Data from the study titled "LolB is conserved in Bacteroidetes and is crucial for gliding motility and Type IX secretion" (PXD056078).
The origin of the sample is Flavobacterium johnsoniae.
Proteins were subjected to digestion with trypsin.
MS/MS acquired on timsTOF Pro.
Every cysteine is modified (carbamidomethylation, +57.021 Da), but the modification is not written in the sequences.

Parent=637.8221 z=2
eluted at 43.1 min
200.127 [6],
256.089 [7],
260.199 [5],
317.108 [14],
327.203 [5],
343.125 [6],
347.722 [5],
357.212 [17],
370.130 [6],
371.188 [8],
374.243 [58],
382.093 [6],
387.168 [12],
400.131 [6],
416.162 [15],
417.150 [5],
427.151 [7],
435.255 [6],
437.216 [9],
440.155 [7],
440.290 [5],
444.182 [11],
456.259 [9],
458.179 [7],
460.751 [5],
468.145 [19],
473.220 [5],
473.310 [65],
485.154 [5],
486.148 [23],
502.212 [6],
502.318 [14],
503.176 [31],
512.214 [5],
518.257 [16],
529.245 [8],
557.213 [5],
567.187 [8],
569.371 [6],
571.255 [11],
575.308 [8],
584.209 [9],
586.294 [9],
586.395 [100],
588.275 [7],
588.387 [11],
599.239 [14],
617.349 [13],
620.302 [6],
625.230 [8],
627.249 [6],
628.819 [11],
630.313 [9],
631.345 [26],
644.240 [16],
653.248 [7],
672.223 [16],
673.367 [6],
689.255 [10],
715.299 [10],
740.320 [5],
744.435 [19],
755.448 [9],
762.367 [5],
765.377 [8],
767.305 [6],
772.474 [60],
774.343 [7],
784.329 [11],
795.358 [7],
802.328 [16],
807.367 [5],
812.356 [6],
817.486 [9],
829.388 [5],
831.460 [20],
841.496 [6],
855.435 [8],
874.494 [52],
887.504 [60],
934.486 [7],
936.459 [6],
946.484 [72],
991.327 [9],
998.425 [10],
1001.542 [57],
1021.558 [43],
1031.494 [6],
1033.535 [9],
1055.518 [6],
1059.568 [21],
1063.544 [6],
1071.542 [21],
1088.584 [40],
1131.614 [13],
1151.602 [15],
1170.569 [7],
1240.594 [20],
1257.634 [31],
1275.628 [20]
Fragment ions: y_2 260.199 | y_3 374.243 | y_4 473.310 | y_5 586.395 | y_6 772.474 | y_7 887.504 | y_8 1001.542 | y_9 1088.584 | b_5 503.176 | b_6 689.255 | y_3-17 357.212 | y_5-17 569.371 | y_6-17 755.448 | y_7-18^2 435.255 | y_9-17 1071.542 | b_5-17 486.148 | b_6-17 672.223 | b_7-18 784.329 | b_9-17 998.425 | p-18^2 628.819 | int. SND 317.108 | int. LVN 327.203 | int. LVNL 440.290 | int. NDWL 529.245
Candidates: {"DASNDWLVNLK": "high, 99%"}
Modified residues: none
Precursor mass error: -0.5 ppm
Share of listed intensity explained: 43%
Cleavages seen: 8 of 10
Species: Flavobacterium johnsoniae
Measured neutral mass: 1273.630 Da
Order not shown by the fragments: D1-A2, L10-K11